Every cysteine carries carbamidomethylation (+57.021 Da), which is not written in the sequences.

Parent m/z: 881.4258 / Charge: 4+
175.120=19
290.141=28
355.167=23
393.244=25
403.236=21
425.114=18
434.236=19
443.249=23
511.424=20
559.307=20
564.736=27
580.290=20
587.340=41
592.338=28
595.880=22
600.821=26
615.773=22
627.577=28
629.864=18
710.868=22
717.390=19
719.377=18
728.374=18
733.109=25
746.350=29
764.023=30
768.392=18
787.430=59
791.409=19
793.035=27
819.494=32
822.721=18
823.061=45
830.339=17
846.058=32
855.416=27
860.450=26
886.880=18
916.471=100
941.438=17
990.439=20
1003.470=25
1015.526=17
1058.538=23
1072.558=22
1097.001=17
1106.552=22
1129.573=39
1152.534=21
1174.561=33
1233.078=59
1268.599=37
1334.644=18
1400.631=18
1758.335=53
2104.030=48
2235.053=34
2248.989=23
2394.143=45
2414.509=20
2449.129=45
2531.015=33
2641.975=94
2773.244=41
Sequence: DGTPTLHFVCPVSERPANAADSAAAAEAEALLDR (prob. 0.90)
Modified residues: only the fixed ones
Formula: C149H236N44O53S
Monoisotopic mass: 3521.6845 Da
Backbone bonds with an ion: 10 of 33
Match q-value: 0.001
Protein match: Mrp-type sodium/proton antiporter system subunit (mrpE, Q9HRS2)
Protein positions: 31-64
Organism: Halobacterium salinarum
Precursor neutral mass: 3521.674 Da
Order not fixed by the main ion series: D1-S22, A28-E29, A30-L31
Peak labels:
- 175.120: y1+
- 290.141: y2+
- 403.236: y3+
- 587.340: y5+
- 600.821: y12++
- 787.430: y7+
- 846.058: b25+++
- 916.471: y8+
- 1058.538: y10+
- 1129.573: y11+
- 1233.078: b24++
- 1268.599: b25++
- 2104.030: b20-NH3+
- 2394.143: b23+

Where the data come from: The specimen is from Halobacterium salinarum NRC-1. Cell envelopes isolated by ultracentrifugation and sucrose gradient; proteins isolated by methanol/chloroform/water extraction, then reduced, alkylated, trypsin-digested and C18-desalted; reversed-phase UHPLC on ESI-Q-TOF (maXis II), positive mode, data-dependent MS/MS. The sample: strain: NRC-1; material: cell envelope extract; extract: cell envelope proteins, tryptic digest. Protein cleavage by trypsin. Data were collected on maXis.